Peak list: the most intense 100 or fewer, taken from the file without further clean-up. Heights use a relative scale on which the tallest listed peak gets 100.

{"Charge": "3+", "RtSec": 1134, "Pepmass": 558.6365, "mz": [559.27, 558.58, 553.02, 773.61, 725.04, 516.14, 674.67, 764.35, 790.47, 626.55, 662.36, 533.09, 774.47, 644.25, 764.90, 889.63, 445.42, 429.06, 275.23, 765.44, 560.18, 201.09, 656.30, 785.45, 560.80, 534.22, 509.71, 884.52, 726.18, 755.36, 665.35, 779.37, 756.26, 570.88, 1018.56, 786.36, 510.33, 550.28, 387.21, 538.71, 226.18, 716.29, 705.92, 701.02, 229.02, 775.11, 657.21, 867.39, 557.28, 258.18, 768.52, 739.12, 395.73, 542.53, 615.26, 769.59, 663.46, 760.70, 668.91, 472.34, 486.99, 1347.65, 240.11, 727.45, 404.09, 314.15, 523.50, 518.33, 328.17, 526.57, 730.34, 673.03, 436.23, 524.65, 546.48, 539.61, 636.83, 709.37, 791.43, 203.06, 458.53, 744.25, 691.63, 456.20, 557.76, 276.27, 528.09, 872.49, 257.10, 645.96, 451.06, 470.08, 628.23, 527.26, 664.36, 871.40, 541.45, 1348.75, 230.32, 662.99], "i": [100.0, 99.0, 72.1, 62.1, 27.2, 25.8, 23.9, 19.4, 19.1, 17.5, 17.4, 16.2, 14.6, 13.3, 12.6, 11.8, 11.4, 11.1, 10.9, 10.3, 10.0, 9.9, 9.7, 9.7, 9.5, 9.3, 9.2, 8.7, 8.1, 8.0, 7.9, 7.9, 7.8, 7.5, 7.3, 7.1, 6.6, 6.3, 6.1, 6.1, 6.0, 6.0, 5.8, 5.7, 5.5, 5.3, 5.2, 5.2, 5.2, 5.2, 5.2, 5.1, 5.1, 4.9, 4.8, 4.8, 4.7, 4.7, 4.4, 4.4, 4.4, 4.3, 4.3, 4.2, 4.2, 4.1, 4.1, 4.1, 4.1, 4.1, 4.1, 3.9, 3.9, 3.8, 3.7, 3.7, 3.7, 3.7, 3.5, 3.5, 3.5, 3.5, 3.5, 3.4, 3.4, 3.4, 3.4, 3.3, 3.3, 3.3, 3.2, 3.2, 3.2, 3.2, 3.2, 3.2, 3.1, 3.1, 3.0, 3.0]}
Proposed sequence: KPTTEVEVKEEEKK
Certainty: very strong
Modifications: none
Molecular formula: C72H124N18O27
Calculated monoisotopic mass: 1672.8883 Da
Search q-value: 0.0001
Protein match: Dehydrin ERD14 (ERD14, P42763)
Location: 103-116
Peaks accounted for: 553.02 is prec-H2O+++; 773.61 is y13++; 725.04 is y12++; 516.14 is y13+++; 674.67 is y11++; 764.35 is b13++ or y13-H2O++; 790.47 is y6+; 662.36 is y5+; 644.25 is y5-H2O+; 889.63 is y7+; 445.42 is y7++; 275.23 is y2+; 656.30 is b6+; 785.45 is b7+; 509.71 is y8++; 884.52 is b8+; 665.35 is y11-H2O++; 1018.56 is y8+; 550.28 is y9-H2O++; 387.21 is y3-NH3+; 226.18 is b2+; 657.21 is b6+ isotope; 395.73 is y6++; 1347.65 is y11+; 791.43 is y6+ isotope; 872.49 is y7-NH3+; 1348.75 is y11+ isotope

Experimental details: The sample material stems from Arabidopsis thaliana. The study asks how light and the E3 ligase COP1 control intron retention and nuclear detainment of intron-retained transcripts through the spliceosome during Arabidopsis seedling photomorphogenesis. For this proteomics part, tagged dominant cop1-6 suppressor proteins (DCS1–DCS6) were immunoprecipitated from overexpression lines, and co-purified proteins were identified to define the DCS interactomes and their links to the spliceosome. Sample conditions: genotype: DCS5 overexpression (YFP tag); treatment: immunoprecipitation bait DCS5 (YFP tag). The protease used was trypsin. Instrument: Orbitrap Fusion (fragmentation by HCD). The fragment scans are low resolution (about ±0.5 m/z).